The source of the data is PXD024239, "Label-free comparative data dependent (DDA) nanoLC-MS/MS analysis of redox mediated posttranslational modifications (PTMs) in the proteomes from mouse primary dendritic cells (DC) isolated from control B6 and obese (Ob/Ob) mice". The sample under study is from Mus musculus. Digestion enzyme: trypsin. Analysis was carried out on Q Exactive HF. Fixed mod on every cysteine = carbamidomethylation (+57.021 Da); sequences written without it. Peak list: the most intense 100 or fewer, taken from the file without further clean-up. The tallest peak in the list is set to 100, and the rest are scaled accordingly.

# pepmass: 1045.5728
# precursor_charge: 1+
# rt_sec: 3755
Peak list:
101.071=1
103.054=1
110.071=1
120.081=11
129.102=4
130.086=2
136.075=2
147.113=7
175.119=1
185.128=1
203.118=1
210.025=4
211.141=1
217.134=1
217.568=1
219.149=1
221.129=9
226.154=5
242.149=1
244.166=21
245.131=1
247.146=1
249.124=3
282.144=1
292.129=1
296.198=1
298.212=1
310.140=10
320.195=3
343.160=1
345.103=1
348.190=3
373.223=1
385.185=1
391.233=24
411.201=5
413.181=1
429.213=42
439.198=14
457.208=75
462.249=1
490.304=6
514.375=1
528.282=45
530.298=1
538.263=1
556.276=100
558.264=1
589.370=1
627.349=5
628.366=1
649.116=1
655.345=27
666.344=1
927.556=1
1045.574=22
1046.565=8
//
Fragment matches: 556.276 b5 | 457.208 b4 | 528.282 a5 | 429.213 a4 | 655.345 b6 | 391.233 y3 | 1045.574 prec | 244.166 y2 | 439.198 b4-H2O | 120.081 imm F | 310.140 b3 | 221.129 int(TF-CO) | 147.113 y1 | 490.304 y4 | 627.349 a6 | 226.154 y2-H2O | 129.102 y1-H2O | 348.190 int(TFV) | 249.124 int(TF) | 373.223 y3-H2O | 217.134 int(FP-CO) | 538.263 b5-H2O | 282.144 a3 | 245.131 int(FP) | 219.149 int(FV-CO) | 247.146 int(FV) | 589.370 y5 | 101.071 imm Q
Likeliest peptide: (pyro)-QPTFVVFPK
P(correct): 99%
Other possibilities: none
Modified residues: cyclisation to pyroglutamate on the N-terminus; Mass error: +1.1 ppm; Share of listed intensity explained: 90%; Bond coverage: 6 of 8; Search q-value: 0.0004; Measured neutral mass: 1044.566 Da; Order not fixed by the main ion series: Q1-T3